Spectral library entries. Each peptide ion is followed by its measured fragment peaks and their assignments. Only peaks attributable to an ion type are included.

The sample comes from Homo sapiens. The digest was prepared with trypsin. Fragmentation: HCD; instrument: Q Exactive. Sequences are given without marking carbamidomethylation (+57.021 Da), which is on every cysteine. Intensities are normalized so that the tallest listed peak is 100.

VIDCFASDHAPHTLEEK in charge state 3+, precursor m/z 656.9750
147.1124 8.5 y1
185.1650 100.0 a2
213.1592 22.4 b2
258.1448 12.0 y2-H2O
276.1565 15.9 y2
328.1864 10.1 b3
387.1866 12.2 y3-H2O
405.1979 6.8 y3
423.1321 10.2 int. DCF
518.2836 9.3 y4
619.3270 9.7 y5
667.8146 9.9 y12^2
741.3442 12.7 y13^2
821.3780 13.0 y14^2
853.4381 34.7 y7
870.3813 10.1 y15-NH3^2
878.8877 28.4 y15^2
924.4753 17.1 y8
1061.5282 9.5 y9
1263.6090 8.3 y11
1334.6520 7.7 y12
Estimated confidence: 99%

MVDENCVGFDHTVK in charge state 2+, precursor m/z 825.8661
129.1025 8.9 y1-H2O
130.0864 9.5 y1-NH3
133.0429 2.9 imm(C(cam))
147.1130 18.3 y1
203.1213 100.0 a2
215.1033 4.8 int. VD
217.0825 5.5 int. DE-CO
226.0824 2.8 int. EN-H2O
231.1163 26.2 b2
239.1139 5.1 int. HT
244.0914 3.6 int. EN
245.0766 17.4 int. DE
246.1811 7.7 y2
275.0819 4.4 int. NC
341.1090 2.8 int. DEN-H2O
344.1450 3.7 int. VDE
346.1430 25.5 b3
347.2285 11.5 y3
359.1197 10.9 int. DEN
447.1925 3.7 a4
457.1807 3.1 int. GFDH
458.1872 3.8 int. VDEN
466.2763 6.3 y4-H2O
475.1848 6.2 b4
484.2880 30.1 y4
519.1496 6.1 int. DENC
589.2237 6.3 b5
599.3144 12.9 y5
644.2941 3.3 y11-H2O^2
710.8144 5.7 y12^2
746.3820 8.7 y6
749.2576 4.8 b6
785.3954 12.0 y7-H2O
803.4049 61.5 y7
817.3528 3.3 precursor-NH3^2
884.4578 4.2 y8-H2O
902.4727 26.9 y8
1062.5037 17.4 y9
1159.5273 4.6 y10-NH3
1176.5508 15.9 y10
1287.5686 3.8 y11-H2O
1305.5861 7.3 y11
1402.6085 4.8 y12-H2O
1403.6030 6.1 y12-H2O M+1
1420.6161 18.4 y12
Estimated confidence: 99%